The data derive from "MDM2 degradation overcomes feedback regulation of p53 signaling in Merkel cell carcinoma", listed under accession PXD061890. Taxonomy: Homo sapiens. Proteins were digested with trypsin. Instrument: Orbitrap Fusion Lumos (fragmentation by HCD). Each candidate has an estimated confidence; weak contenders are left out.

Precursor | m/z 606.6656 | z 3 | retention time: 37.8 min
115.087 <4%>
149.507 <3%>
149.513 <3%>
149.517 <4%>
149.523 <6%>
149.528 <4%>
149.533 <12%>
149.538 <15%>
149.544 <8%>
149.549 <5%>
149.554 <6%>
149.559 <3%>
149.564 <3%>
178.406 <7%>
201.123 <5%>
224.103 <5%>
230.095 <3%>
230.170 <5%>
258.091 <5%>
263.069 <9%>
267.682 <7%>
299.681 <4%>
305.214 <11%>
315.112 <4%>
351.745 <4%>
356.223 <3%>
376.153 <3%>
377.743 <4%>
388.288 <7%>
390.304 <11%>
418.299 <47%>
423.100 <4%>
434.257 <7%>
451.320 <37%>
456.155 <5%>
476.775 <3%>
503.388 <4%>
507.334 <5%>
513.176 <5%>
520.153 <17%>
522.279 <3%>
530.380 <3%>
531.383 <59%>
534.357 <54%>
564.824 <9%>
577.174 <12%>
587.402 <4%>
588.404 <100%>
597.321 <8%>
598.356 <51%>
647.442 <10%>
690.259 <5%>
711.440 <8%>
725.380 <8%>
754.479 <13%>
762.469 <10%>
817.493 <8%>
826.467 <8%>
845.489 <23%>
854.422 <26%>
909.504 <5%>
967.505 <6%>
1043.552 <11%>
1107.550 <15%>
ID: (+304.21)-LLGPC(+57.02)M(+15.99)DIM(+15.99)K(+304.21)
Probability correct: 99%
Modifications: a TMTpro tag on the N-terminus, carbamidomethylation on C5, oxidation on M6, oxidation on M9 and a TMTpro tag on K10; Formula: C66[13C]14H138N14[15N]4O22S3; Monoisotopic mass: 1816.9746 Da; Share of listed intensity explained: 69%; Bonds covered: 8 of 9; Protein: cAMP-dependent protein kinase type II-alpha regulatory subunit (PRKAR2A, P13861); Protein positions: 370-379; Measured neutral mass: 1816.975 Da; Order not fixed by the main ion series: P4-C5
Identified fragments: int. PC(+57.02)-CO (230.095); int. PC(+57.02) (258.091); int. M(+15.99)D (263.069); y2-CH4SO^2 (267.682); y2^2 (299.681); intact tag (305.214); int. GPC(+57.02) (315.112); y3^2 (356.223); int. M(+15.99)DI (376.153); a1 (390.304); b1 (418.299); int. C(+57.02)M(+15.99)D (423.100); y1 (451.320); a2 (503.388); int. PC(+57.02)M(+15.99)D (520.153); b2 (531.383); y2-CH4SO (534.357); b3 (588.404); y2 (598.356); y3-CH4SO (647.442); y3 (711.440); y4-CH4SO (762.469); a5 (817.493); y4 (826.467); b5 (845.489); y5-CH4SO (909.504); b7-CH4SO (1043.552); b7 (1107.550)